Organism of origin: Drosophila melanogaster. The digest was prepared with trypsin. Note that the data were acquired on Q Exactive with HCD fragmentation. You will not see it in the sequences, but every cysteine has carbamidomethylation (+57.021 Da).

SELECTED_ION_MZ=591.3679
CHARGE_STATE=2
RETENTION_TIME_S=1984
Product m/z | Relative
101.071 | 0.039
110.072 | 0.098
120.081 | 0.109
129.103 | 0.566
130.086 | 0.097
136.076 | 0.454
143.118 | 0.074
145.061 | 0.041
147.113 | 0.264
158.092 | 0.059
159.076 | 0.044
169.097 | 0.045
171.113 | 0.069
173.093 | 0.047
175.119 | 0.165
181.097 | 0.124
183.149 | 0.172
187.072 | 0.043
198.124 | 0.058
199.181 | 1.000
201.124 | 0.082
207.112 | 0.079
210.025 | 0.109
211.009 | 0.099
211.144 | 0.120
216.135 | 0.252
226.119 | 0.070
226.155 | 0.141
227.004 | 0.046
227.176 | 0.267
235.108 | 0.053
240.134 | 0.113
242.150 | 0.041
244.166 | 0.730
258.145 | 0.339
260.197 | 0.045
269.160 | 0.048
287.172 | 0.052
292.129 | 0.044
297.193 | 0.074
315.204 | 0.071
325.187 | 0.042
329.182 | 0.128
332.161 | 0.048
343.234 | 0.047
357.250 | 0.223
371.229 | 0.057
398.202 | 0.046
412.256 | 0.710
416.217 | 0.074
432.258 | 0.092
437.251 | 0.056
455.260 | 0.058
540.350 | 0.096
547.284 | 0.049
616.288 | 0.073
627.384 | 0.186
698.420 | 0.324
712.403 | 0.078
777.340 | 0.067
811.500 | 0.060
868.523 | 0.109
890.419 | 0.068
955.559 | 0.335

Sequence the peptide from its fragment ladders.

Neutral mass 1180.721 Da (precursor m/z 591.3679, 2+).

y-ion series, C-terminus onward, starting at 19.018 (water plus a proton):
y1 147.113: +128.095 = K
y2 244.166: +97.053 = P
y3 315.204: +71.038 = A
y4 412.256: +97.052 = P
y5 540.350: +128.094 = K
y6 627.384: +87.034 = S
y7 698.420: +71.036 = A
y8 811.500: +113.080 = L/I
y9 868.523: +57.023 = G
y10 955.559: +87.036 = S
Beyond the last y ion, up to the whole peptide (MH+): 226.17 = a mass that would fit L/I + L/I

Reading from the N-terminal end, the b series starts at a proton (1.007):
b2 227.176: +226.169 = a mass that would fit L/I + L/I
b4 371.229: +144.053 = a gap that fits G + S (order open)

Sequence with mass gaps: <226.169>SGLASKPAPK. Each L may be isoleucine.

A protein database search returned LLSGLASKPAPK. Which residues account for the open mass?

- LL: calculated 226.168, observed 226.169
Whole peptide: calculated 1180.718 Da, measured 1180.721.

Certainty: 0.99
Ions assigned: 147.11 = y1 | 244.17 = y2 | 315.20 = y3 | 412.26 = y4 | 540.35 = y5 | 627.38 = y6 | 698.42 = y7 | 811.50 = y8 | 868.52 = y9 | 955.56 = y10 | 227.18 = b2 | 371.23 = b4 | 129.10 = y1-H2O | 130.09 = y1-NH3 | 226.16 = y2-H2O | 297.19 = y3-H2O | 199.18 = a2 | 343.23 = a4 | 143.12 = internal GL-CO | 145.06 = internal SG | 159.08 = internal AS | 169.10 = internal PA | 171.11 = internal GL | 198.12 = internal SK-H2O | 201.12 = internal LS | 216.14 = internal SK | 240.13 = internal LSG-H2O | 242.15 = internal GLA | 258.15 = internal LSG | 269.16 = internal ASK-H2O | 287.17 = internal ASK | 329.18 = internal SGLA
Further peaks fit a co-eluting peptide: YQLDDDASVR (2+), giving 175.12 = y1 | 292.13 = b2 | 432.26 = y4 | 547.28 = y5 | 777.34 = y7 | 890.42 = y8